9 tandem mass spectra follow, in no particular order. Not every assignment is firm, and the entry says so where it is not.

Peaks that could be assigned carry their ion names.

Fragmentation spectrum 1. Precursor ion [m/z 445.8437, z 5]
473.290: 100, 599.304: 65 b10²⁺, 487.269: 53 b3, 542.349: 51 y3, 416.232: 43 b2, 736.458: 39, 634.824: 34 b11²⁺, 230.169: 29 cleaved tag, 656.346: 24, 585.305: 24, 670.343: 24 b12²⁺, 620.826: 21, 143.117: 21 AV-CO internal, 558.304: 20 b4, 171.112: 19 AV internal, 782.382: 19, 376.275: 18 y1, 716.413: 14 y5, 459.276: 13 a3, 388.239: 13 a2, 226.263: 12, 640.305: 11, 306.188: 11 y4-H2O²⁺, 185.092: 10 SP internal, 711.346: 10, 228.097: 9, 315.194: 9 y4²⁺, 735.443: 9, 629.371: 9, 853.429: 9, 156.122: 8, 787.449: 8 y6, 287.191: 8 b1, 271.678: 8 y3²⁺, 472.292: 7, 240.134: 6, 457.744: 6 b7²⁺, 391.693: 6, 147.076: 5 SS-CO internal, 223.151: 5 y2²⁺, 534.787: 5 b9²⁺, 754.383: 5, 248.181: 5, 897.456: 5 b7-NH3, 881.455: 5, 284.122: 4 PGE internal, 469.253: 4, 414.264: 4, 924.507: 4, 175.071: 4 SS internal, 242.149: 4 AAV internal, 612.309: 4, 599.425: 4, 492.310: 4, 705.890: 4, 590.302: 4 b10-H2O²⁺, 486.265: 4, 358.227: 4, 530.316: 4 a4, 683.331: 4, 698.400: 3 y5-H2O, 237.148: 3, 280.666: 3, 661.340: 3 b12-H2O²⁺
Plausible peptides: {"[+229.1629]-GEAAAERPGEAAVASSPS[-18.0106]K[+229.1629]": 0.90}
Modified residues: a TMT 6/10/11-plex tag on the N-terminus, dehydration on S18 and a TMT 6/10/11-plex tag on K19
Formula: C89[13C]8H159N25[15N]2O32
Monoisotopic mass: 2224.1854 Da
Share of listed intensity explained: 58%
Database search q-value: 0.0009

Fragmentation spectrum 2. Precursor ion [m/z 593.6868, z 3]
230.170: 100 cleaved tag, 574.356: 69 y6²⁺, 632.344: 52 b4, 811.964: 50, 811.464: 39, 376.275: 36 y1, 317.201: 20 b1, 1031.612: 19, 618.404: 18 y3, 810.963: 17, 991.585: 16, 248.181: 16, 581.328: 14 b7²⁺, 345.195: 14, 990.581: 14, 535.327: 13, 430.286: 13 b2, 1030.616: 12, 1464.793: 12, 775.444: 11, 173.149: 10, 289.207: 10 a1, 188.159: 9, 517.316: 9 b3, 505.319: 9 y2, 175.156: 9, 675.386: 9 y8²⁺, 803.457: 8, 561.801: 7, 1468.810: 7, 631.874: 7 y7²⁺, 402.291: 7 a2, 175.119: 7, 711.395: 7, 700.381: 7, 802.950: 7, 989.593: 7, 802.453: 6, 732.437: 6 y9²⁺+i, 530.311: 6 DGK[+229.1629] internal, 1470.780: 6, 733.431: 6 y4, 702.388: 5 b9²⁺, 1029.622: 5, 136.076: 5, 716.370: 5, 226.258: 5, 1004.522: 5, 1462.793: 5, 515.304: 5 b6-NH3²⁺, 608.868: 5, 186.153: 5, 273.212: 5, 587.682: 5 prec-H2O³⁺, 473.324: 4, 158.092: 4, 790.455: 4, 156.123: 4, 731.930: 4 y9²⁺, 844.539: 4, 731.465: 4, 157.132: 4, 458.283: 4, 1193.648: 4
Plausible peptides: {"[+229.1629]-SISDGK[+229.1629]DLEK[+229.1629]": 0.99}
Modified residues: a TMT 6/10/11-plex tag on the N-terminus, a TMT 6/10/11-plex tag on K6 and a TMT 6/10/11-plex tag on K10
Formula: C69[13C]12H138N15[15N]3O25
Monoisotopic mass: 1778.0394 Da
Share of listed intensity explained: 50%
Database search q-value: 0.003

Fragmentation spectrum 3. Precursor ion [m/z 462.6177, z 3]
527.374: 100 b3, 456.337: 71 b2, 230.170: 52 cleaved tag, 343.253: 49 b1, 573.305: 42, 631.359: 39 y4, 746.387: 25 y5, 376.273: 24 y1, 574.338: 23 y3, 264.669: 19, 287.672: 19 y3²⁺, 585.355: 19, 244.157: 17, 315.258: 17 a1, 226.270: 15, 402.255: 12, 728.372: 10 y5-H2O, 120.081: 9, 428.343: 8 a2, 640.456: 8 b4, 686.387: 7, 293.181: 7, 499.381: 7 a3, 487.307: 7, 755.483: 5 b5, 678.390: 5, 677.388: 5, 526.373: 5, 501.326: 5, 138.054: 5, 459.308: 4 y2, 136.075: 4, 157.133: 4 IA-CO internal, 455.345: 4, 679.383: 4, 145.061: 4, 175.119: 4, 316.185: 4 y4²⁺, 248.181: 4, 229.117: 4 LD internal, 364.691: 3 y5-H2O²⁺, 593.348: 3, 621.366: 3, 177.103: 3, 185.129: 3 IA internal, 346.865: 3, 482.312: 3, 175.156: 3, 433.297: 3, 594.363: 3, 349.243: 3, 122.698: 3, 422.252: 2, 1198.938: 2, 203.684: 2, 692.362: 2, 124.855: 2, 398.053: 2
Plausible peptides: {"[+229.1629]-IIALDGDT[-18.0106]K[+229.1629]": 0.80, "[+229.1629]-IIALDGD[-18.0106]TK[+229.1629]": 0.05}
The peaks do not settle the modification site.

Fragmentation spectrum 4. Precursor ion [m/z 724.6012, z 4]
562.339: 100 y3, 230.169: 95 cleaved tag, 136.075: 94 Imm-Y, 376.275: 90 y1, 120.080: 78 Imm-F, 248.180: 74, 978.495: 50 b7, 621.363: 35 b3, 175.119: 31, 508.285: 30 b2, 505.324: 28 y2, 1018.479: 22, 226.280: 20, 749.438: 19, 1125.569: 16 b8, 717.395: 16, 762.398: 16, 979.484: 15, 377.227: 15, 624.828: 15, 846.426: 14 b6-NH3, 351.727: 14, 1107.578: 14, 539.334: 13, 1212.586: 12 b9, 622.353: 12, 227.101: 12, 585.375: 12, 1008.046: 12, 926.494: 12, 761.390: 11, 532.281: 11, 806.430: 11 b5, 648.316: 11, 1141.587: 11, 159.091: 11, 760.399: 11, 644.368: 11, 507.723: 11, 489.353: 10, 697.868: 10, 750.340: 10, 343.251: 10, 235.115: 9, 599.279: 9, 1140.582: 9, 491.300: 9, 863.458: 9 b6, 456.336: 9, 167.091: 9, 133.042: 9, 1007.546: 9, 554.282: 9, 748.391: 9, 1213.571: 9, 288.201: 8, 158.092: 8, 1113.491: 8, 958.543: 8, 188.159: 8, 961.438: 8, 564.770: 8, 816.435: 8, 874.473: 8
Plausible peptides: {"[+229.1629]-FMIQGGDFSNQN[+0.9840]GTGGESIYGEK[+229.1629]": 0.80, "[+229.1629]-FMIQGGDFSN[+0.9840]QNGTGGESIYGEK[+229.1629]": 0.10}

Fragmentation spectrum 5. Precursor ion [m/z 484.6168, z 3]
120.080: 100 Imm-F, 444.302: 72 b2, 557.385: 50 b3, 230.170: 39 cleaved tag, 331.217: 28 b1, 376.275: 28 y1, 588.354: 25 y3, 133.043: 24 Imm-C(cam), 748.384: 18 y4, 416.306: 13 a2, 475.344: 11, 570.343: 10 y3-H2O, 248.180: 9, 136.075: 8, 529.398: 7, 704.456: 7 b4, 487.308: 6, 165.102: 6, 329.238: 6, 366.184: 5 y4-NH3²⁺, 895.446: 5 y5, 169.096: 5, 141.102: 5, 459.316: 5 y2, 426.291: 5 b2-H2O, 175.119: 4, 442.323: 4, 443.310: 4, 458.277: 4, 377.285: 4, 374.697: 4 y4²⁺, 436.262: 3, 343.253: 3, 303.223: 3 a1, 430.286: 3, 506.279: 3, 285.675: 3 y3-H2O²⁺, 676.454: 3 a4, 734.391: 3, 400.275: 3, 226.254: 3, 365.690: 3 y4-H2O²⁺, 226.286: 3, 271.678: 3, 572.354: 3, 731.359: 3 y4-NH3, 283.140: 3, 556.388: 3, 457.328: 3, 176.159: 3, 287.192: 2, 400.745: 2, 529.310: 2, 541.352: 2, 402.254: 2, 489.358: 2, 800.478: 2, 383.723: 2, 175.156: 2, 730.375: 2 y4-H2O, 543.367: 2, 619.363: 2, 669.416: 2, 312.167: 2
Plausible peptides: {"[+229.1629]-TIIFC[+57.0215]ET[-18.0106]K[+229.1629]": 0.85}
Modified residues: a TMT 6/10/11-plex tag on the N-terminus, carbamidomethylation on C5, dehydration on T7 and a TMT 6/10/11-plex tag on K8
Formula: C61[13C]8H112N12[15N]2O17S
Monoisotopic mass: 1450.8260 Da
Share of listed intensity explained: 75%
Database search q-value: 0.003

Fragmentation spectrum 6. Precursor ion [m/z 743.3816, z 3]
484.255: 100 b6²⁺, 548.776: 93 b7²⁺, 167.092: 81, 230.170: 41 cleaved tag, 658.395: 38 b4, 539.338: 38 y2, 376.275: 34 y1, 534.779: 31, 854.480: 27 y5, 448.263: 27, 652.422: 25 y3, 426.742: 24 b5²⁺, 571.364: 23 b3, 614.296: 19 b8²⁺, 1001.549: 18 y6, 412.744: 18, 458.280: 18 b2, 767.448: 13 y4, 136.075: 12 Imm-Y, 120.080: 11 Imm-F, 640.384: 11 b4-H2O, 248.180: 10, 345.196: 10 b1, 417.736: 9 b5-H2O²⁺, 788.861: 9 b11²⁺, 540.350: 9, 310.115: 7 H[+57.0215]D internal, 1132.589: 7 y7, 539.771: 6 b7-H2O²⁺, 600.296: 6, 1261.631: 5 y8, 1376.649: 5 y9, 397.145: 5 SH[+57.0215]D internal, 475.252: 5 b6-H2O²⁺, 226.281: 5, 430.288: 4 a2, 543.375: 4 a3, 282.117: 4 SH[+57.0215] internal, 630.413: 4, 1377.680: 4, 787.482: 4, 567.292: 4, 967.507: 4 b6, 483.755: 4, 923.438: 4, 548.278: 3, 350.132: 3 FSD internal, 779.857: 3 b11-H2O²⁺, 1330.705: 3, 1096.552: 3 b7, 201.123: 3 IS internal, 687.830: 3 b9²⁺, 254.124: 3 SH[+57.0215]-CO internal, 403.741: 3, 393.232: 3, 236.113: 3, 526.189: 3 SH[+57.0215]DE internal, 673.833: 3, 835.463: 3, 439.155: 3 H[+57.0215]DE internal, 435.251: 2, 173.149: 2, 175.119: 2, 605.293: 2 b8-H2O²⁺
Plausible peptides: {"[+229.1629]-DLISH[+57.0215]DEMFSDIYK[+229.1629]": 0.90}
Modified residues: a TMT 6/10/11-plex tag on the N-terminus, carbamidomethylation on H5 and a TMT 6/10/11-plex tag on K14
Formula: C94[13C]8H156N20[15N]2O31S
Monoisotopic mass: 2227.1237 Da
Share of listed intensity explained: 74%
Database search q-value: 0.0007

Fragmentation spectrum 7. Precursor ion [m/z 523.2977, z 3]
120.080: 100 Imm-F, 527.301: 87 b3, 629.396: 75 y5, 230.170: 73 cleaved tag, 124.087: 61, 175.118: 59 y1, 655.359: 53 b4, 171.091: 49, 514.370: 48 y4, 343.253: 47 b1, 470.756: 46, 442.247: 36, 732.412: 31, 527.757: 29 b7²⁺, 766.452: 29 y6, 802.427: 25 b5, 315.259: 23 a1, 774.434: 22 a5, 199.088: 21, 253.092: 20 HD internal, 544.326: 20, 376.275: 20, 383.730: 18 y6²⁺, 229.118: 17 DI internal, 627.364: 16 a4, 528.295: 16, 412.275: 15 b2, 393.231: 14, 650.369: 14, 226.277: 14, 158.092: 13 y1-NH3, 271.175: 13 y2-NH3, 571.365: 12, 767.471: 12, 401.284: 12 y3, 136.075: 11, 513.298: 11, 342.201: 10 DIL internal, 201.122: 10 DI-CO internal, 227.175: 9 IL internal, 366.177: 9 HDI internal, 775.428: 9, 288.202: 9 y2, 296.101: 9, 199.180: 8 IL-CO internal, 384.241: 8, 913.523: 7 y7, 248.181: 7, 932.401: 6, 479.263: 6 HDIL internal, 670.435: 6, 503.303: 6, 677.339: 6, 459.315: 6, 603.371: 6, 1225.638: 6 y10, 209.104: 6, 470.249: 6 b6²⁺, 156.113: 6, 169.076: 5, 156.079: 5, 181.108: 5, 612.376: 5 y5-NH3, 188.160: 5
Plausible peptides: {"[+229.1629]-LS[-18.0106]DQFHDILIR": 0.80, "[+229.1629]-LSD[-18.0106]QFHDILIR": 0.10}
The peaks do not settle the modification site.

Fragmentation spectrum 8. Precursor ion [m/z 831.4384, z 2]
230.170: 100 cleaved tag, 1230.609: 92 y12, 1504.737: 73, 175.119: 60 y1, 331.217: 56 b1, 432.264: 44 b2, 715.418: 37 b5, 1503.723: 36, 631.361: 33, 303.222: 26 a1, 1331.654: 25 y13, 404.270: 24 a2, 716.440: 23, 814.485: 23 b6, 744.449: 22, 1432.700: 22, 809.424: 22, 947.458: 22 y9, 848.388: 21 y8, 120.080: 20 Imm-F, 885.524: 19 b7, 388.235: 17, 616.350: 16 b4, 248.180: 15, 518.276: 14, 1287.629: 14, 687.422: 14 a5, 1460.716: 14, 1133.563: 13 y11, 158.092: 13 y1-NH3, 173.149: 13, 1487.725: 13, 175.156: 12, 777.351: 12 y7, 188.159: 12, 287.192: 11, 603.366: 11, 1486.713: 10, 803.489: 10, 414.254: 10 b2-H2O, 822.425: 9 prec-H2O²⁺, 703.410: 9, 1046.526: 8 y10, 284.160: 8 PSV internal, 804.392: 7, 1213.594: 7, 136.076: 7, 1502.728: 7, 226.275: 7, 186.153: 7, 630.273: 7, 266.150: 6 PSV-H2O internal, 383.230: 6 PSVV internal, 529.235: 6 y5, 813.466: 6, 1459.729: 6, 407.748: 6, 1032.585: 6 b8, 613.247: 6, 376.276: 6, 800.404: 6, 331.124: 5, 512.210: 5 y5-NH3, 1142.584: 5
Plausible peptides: {"[+229.1629]-TTPSVVAFTAD[-18.0106]GER": 0.45, "[+229.1629]-TTPSVVAFTADGE[-18.0106]R": 0.40}
The peaks do not settle the modification site.

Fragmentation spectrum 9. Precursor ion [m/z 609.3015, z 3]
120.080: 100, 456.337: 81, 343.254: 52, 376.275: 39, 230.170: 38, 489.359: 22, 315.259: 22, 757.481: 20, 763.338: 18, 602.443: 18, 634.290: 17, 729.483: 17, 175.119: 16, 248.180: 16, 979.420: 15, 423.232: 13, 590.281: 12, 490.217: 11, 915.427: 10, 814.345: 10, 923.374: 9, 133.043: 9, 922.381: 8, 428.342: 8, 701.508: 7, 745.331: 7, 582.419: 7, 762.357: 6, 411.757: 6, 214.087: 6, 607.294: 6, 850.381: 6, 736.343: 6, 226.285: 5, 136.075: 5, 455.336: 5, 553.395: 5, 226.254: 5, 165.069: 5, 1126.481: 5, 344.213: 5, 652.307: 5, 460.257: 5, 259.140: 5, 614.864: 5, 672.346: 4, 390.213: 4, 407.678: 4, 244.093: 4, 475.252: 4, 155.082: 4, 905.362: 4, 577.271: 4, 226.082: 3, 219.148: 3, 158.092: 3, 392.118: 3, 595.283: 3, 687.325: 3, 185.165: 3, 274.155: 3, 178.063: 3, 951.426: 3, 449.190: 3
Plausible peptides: unidentified

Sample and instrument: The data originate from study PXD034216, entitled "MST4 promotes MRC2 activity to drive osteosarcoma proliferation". The sample under study is from Homo sapiens. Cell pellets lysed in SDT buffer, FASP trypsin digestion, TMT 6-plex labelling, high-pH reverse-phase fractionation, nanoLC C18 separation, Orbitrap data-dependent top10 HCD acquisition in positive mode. Proteins were digested with trypsin. Acquired on Orbitrap Fusion with HCD.